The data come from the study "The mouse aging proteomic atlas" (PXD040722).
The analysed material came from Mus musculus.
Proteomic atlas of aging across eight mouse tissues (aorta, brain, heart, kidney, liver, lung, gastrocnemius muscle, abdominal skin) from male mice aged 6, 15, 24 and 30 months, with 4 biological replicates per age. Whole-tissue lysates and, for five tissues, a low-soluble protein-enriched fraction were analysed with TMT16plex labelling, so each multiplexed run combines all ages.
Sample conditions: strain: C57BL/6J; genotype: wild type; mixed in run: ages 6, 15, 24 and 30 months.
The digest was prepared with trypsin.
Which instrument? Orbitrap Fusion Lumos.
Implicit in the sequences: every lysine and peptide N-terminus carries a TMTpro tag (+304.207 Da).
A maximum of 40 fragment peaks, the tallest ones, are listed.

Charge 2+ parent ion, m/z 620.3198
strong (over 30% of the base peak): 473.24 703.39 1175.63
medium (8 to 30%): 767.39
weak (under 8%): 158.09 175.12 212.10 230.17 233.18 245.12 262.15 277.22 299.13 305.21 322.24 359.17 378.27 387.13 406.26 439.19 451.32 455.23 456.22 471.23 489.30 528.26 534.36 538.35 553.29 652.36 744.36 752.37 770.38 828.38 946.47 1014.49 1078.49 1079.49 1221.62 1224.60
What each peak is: 158.09 y1-NH3, 175.12 y1, 212.10 int PN, 245.12 y2-NH3, 262.15 y2, 299.13 int PNS, 305.21 cleaved tag, 359.17 y3-NH3, 378.27 a1, 406.26 b1, 455.23 y4-H2O, 456.22 y4-NH3, 473.24 y4, 489.30 b2-CH4SO, 553.29 b2, 652.36 b3, 703.39 b4-CH4SO, 767.39 b4, 770.38 y7-CH4SO
Best hit: TM[+15.9949]VDPNSR
Assignment confidence: confident, 99%
PTMs: oxidation on M2; Share of listed intensity explained: 64%; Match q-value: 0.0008; Taxon: Mus musculus